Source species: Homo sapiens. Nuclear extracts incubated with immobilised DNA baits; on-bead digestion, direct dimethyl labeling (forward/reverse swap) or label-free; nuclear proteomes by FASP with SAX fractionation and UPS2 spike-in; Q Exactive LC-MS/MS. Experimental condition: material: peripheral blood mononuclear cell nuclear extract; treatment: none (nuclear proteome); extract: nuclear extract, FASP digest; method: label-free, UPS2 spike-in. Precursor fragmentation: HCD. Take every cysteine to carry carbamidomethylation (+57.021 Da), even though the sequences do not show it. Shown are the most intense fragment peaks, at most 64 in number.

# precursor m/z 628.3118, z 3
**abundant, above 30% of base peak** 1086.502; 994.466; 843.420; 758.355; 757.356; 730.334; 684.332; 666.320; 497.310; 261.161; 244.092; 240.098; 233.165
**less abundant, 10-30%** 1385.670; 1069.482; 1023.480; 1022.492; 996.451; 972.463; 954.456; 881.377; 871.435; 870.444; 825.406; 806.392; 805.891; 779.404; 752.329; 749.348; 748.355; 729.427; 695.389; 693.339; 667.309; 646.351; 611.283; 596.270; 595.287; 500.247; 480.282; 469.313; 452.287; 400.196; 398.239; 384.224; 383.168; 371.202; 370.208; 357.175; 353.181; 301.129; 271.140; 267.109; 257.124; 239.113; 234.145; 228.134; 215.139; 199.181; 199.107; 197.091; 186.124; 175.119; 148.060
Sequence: QQLQDALNELTEEHSK (0.99)
Calculated monoisotopic mass: 1881.9068 Da
Precursor mass error: +3.6 ppm
Share of listed intensity explained: 54%
Taxon: Homo sapiens
Precursor neutral mass: 1881.914 Da
Order not fixed by the main ion series: D5-A6, T11-E12, S15-K16
Peak assignments:
  215.14 internal-LT
  228.13 internal-LN
  234.15 y2
  239.11 b2-H2O
  240.10 b2-NH3
  244.09 internal-QD
  257.12 b2
  267.11 internal-EH
  353.18 b3-NH3
  357.18 internal-LQD
  370.21 b3
  371.20 y3
  500.25 y4
  595.29 b5-H2O
  596.27 b5-NH3
  611.28 y5-H2O
  666.32 b6-H2O
  667.31 b6-NH3
  684.33 b6
  693.34 y12^2
  730.33 y6
  748.36 y13-H2O^2
  757.36 y13^2
  779.40 b7-H2O
  843.42 y7
  954.46 y8-H2O
  972.46 y8
  1022.49 b9-H2O
  1023.48 b9-NH3
  1069.48 y9-NH3
  1086.50 y9
  1385.67 y12